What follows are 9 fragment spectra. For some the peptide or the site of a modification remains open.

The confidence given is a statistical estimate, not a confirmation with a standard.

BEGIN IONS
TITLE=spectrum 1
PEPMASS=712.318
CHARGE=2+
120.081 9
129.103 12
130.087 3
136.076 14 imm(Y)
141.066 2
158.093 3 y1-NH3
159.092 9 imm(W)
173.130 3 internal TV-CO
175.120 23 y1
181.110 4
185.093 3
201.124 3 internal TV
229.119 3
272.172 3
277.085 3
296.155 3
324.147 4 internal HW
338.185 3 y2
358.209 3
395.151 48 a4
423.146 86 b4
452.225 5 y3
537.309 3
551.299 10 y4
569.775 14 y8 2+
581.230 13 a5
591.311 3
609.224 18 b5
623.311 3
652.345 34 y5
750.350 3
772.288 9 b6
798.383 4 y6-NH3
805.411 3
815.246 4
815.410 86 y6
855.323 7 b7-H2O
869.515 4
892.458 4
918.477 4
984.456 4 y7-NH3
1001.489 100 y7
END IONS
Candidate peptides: {"C(pyrocam)AAHWYTVNYR": "likely"}

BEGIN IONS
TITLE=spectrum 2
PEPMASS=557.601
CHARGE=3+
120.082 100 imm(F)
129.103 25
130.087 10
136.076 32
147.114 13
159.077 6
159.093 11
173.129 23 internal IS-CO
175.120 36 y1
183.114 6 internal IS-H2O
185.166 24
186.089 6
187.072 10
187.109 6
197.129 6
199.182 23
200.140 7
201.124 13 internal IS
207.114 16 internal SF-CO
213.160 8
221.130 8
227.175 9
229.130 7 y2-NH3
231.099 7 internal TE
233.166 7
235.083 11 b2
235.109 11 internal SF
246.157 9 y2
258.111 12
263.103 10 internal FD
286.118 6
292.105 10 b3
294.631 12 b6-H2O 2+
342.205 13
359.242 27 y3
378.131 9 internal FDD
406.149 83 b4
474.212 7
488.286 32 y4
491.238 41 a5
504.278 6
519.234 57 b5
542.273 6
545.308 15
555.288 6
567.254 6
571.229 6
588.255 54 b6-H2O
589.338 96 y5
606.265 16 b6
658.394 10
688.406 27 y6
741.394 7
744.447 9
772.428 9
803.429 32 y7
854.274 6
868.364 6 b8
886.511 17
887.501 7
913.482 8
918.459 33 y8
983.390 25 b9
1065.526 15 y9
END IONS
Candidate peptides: {"HN(-nh3)GNISFDDVTEIAR": "likely", "HNGN(-nh3)ISFDDVTEIAR": "long shot"}
The doubt is over which residue is modified.

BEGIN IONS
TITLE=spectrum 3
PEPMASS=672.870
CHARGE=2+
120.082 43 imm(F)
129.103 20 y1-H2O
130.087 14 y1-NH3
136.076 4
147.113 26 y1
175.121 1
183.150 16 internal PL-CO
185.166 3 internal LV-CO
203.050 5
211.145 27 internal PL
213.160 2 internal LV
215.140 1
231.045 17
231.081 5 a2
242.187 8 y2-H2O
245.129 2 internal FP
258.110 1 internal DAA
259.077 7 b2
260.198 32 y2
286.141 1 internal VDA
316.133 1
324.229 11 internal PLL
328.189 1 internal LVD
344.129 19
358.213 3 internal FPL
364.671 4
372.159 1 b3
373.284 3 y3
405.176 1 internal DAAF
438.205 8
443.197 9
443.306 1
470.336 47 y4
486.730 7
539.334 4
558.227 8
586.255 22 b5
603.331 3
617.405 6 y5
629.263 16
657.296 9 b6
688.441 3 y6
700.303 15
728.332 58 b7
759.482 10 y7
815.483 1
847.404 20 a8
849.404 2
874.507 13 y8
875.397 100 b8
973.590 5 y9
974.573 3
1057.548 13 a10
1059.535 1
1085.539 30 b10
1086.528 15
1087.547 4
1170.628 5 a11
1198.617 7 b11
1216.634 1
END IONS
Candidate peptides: {"M(ox)E(-h2o)LVDAAFPLLK": "very likely"}

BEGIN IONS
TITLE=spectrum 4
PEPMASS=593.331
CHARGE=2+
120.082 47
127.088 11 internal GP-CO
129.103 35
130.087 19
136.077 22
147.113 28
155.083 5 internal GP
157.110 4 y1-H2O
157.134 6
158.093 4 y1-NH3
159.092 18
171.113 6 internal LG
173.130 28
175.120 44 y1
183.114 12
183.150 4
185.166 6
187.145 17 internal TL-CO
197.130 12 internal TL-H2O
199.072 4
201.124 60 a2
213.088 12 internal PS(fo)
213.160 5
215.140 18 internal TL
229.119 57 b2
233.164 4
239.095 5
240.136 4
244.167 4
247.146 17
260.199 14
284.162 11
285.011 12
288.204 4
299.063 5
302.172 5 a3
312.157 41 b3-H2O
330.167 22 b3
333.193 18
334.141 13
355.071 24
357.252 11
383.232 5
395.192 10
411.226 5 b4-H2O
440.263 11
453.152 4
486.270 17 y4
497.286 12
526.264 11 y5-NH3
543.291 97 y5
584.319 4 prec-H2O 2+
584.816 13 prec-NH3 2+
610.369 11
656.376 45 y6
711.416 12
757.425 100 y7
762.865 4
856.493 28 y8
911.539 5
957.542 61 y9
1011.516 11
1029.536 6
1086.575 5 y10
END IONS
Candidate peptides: {"VETVTLGPS(fo)VR": "very likely"}

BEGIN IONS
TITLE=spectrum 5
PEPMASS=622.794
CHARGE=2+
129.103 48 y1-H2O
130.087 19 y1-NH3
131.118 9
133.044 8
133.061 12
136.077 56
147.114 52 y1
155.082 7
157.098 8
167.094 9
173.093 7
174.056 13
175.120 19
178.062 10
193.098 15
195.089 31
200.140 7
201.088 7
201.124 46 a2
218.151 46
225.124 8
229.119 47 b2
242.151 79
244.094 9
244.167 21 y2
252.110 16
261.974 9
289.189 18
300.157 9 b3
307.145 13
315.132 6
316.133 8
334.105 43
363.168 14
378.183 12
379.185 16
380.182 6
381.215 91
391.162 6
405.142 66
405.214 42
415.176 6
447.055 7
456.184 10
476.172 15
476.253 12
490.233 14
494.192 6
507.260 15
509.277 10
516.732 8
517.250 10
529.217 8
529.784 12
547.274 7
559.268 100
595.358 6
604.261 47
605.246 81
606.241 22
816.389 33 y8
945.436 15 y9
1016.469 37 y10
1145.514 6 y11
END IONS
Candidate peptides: {"VEAEGNQS(fo)GTPK": "likely", "VEAEGNQSGT(fo)PK": "long shot"}
The doubt is over which residue is modified.

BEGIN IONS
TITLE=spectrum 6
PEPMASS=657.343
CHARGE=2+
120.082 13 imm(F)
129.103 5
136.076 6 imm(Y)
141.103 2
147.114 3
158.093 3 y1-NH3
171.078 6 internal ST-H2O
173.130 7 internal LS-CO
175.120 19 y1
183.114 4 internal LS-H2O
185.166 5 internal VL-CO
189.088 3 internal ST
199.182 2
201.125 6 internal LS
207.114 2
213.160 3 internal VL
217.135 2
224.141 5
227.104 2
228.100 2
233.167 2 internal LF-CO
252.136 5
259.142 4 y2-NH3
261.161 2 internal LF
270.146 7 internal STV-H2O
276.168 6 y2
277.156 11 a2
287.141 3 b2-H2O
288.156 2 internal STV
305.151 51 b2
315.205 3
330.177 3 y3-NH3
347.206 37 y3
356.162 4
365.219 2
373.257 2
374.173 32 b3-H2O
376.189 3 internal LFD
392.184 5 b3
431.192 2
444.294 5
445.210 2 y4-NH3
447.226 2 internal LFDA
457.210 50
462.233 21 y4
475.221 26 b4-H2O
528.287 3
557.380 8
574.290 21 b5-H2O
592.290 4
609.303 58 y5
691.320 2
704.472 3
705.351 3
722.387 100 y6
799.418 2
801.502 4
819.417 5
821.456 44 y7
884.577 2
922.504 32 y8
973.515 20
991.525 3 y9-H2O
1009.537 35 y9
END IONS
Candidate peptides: {"(fo)-YLSTVLFDATR": "very likely"}

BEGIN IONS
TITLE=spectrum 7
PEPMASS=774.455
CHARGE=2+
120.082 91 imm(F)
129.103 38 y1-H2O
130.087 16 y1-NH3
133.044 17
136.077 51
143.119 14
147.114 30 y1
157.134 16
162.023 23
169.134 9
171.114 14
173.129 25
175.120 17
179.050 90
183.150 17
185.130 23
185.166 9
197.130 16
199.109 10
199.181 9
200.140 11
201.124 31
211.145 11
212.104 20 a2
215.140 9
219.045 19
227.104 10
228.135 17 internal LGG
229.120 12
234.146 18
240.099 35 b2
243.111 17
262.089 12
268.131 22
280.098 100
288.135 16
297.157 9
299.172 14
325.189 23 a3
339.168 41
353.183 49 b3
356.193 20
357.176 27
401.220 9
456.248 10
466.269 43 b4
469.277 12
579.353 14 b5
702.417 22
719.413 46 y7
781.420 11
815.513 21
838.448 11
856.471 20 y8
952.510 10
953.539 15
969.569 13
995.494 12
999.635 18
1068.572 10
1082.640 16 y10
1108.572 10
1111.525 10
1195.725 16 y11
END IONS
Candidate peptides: {"(fo)-NPILLLHPLGGFTK": "very likely"}

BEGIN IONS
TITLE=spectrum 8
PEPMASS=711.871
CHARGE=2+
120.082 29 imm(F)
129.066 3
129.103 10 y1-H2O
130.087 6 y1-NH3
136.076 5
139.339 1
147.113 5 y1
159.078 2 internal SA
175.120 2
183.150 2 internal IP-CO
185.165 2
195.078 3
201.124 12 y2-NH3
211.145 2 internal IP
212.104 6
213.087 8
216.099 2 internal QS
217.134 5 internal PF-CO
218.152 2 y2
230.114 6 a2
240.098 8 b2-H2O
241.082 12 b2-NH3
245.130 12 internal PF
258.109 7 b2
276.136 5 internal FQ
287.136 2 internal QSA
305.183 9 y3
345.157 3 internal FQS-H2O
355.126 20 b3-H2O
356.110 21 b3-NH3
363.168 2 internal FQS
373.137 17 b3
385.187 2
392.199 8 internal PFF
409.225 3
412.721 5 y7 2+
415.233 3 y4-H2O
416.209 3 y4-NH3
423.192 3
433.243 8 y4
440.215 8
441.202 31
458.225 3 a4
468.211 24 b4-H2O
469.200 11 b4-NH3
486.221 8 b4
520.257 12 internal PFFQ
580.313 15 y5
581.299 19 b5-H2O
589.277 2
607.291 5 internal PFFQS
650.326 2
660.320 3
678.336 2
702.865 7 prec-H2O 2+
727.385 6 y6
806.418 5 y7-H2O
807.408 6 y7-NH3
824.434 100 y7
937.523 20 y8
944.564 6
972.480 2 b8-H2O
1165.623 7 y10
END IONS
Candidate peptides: {"QEDIIPFFQSAK": "near certain"}

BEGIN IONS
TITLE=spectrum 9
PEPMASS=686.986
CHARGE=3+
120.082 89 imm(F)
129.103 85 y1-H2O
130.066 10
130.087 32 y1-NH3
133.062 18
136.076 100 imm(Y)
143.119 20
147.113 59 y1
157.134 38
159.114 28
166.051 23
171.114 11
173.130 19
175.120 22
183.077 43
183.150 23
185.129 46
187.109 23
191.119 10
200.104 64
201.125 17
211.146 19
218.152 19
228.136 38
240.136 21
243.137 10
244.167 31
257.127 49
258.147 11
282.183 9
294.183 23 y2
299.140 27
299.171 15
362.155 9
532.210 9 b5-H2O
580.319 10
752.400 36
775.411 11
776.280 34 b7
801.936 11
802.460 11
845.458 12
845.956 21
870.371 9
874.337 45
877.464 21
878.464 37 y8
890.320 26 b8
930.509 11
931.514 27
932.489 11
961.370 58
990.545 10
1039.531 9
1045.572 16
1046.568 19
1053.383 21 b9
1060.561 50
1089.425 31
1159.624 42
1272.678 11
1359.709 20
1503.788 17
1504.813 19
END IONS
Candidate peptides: {"M(ox)VSTDED(-h2o)NYKEAIEAAFK": "long shot", "M(ox)VSTD(-h2o)EDNYKEAIEAAFK": "long shot", "M(ox)VSTDE(-h2o)DNYKEAIEAAFK": "long shot", "M(ox)VS(-h2o)TDEDNYKEAIEAAFK": "long shot"}
The doubt is over which residue is modified.

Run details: Source species: Arabidopsis thaliana. Proteins were proteolysed with trypsin. The data come from Q Exactive.